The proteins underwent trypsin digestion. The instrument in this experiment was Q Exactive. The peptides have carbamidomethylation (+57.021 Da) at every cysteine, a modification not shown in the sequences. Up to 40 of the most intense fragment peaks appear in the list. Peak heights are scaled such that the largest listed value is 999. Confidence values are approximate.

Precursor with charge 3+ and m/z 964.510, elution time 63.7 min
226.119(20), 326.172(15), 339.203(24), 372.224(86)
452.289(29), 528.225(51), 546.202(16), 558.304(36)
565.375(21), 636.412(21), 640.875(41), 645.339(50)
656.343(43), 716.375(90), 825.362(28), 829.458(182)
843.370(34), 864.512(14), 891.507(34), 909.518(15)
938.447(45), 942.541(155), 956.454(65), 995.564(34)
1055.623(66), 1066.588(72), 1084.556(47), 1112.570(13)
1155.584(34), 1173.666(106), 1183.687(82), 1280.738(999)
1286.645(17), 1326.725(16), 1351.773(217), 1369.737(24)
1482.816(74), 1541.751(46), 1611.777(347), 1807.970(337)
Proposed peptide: GPSGSCPSILKPDLMAPGALILASWPQK
Conf.: confident, 99%
Modified residues: only the fixed ones; Molecular formula: C130H211N33O37S2; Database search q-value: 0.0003
Fragment assignments:
226.119(20) int PQ, 326.172(15) int PDL, 339.203(24) int PGAL, 372.224(86) y_3
452.289(29) int PGALI, 528.225(51) unknown, 546.202(16) b_6, 558.304(36) y_4
565.375(21) int PGALIL, 636.412(21) int PSILKP, 640.875(41) y_12++, 645.339(50) y_5
656.343(43) unknown, 716.375(90) y_6, 825.362(28) b_9-H2O, 829.458(182) y_7
843.370(34) b_9, 864.512(14) unknown, 891.507(34) unknown, 909.518(15) unknown
938.447(45) b_10-H2O, 942.541(155) y_8, 956.454(65) b_10, 995.564(34) unknown
1055.623(66) y_9, 1066.588(72) unknown, 1084.556(47) b_11, 1112.570(13) unknown
1155.584(34) unknown, 1173.666(106) y_22++, 1183.687(82) y_11, 1280.738(999) y_12
1286.645(17) unknown, 1326.725(16) unknown, 1351.773(217) y_13, 1369.737(24) unknown
1482.816(74) y_14, 1541.751(46) unknown, 1611.777(347) b_16, 1807.970(337) y_17